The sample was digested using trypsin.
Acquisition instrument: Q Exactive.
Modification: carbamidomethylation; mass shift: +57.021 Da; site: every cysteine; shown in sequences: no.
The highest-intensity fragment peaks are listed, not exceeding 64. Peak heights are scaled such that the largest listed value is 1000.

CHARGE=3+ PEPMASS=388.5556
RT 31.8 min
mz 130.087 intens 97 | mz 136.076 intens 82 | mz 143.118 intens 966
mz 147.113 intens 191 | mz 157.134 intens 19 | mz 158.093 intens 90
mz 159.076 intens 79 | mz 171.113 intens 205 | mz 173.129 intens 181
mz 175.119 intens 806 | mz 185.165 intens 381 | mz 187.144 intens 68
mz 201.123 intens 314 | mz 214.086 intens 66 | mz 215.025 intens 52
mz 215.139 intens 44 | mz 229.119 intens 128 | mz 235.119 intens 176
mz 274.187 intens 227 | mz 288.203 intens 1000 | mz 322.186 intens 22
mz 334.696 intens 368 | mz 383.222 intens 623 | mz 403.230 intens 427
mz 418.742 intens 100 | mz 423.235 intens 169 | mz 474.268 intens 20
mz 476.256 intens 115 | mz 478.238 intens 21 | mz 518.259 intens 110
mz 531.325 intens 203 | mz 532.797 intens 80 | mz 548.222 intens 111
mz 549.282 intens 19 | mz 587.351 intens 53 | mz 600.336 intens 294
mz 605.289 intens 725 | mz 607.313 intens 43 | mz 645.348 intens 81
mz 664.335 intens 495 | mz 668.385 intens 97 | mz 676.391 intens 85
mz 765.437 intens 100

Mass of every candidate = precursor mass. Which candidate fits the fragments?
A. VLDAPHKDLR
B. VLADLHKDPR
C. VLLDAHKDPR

A, VLDAPHKDLR. The counts of b and y ions that match are 11 for A, 5 for B and 3 for C.

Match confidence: very high
Ion assignments: 175.119 (y_1 +R); 288.203 (y_2 +L); 403.230 (y_3 +D); 531.325 (y_4 +K); 668.385 (y_5 +H); 334.696 (y_5^2+); 765.437 (y_6 +P); 383.222 (y_6^2+); 418.742 (y_7^2+ +A); 476.256 (y_8^2+ +D); 532.797 (y_9^2+ +L); 158.093 (y_1-NH3); 185.165 (a_2); 201.123 (int(LD-CO)); 229.119 (int(LD)); 235.119 (int(PH)); 478.238 (int(PHKD))